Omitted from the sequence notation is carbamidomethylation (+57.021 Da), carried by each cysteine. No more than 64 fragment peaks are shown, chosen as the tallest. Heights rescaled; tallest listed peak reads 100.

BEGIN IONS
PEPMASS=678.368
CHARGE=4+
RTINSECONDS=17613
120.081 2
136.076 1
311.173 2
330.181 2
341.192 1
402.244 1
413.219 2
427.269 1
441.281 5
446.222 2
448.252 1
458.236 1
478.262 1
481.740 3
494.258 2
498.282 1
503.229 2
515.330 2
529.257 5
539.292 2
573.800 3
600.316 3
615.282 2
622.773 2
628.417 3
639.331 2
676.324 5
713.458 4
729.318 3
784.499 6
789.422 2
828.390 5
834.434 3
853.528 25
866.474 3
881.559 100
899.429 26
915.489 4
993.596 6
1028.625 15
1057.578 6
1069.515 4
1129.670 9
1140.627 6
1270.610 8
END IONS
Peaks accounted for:
402.244: y3
515.330: y4
628.417: y5
853.528: y7
427.269: y7 2+
1057.578: y9
729.318: b6
828.390: b7
899.429: b8
1069.515: b10
1140.627: y22-NH3 2+
120.081: Imm-F
136.076: Imm-Y
Matches:
1. YLHDAEVAVAGLGPLFGM(+15.99)PQLINLR (confidence 90%)
Modifications: oxidation on M18
Elemental formula: C124H196N32O34S
Monoisotopic mass: 2709.4312 Da
Observed mass: 2709.443 Da
Residues whose order the peaks leave open: Y1-E6, V9-A10, G11-F16, G17-M18, P19-Q20, N23-R25

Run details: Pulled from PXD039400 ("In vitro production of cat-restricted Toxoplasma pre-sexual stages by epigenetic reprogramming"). Species listed for the study: Homo sapiens and Toxoplasma gondii RH. Experimental condition: strain: RH AP2XII-1 mAID / AP2XI-2 mAID; material: infected human foreskin fibroblast cells; genotype: AP2XII-1 and AP2XI-2 conditional double knockdown (auxin-inducible degron); treatment: indole-3-acetic acid (AP2 depletion); time: 48 h; medium: DMEM with 10% fetal bovine serum. The proteins had been digested by trypsin. Acquisition was done on Q Exactive HF.